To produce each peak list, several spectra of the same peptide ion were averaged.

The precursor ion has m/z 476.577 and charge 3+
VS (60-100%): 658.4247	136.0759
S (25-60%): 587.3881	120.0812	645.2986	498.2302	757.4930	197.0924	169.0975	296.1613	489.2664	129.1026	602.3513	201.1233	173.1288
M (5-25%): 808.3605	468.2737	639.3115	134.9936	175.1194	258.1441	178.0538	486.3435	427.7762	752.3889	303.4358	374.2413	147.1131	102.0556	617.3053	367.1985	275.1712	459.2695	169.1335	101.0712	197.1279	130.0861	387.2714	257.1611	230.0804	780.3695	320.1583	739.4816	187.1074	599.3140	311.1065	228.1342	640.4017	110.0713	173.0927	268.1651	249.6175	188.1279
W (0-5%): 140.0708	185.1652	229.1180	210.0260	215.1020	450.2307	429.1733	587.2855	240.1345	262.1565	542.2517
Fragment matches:
m/z 147.1131: y1 +K
m/z 275.1712: y2 +Q
m/z 374.2413: y3 +V
m/z 489.2664: y4 +D
m/z 602.3513: y5 +L
m/z 599.3140: y9++
m/z 129.1026: y1-H2O
m/z 130.0861: y1-NH3
m/z 257.1611: y2-H2O
m/z 258.1441: y2-NH3
m/z 498.2302: b4-H2O
m/z 249.6175: b4-H2O++
m/z 645.2986: b5-H2O
m/z 808.3605: b6-H2O
m/z 102.0556: a1
m/z 101.0712: Q immonium
m/z 120.0812: F immonium
m/z 136.0759: Y immonium
Top candidate: ETERFYLDVQK
Est. probability: 99%
Mods: none
Formula: C64H98N16O21
Calculated mass: 1426.7092 Da
Protein match: Protein YhgF (yhgF, P46837)
Protein positions: 393-403
Taxon: Escherichia coli

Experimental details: The sample originates from Escherichia coli. Precursor fragmentation: HCD.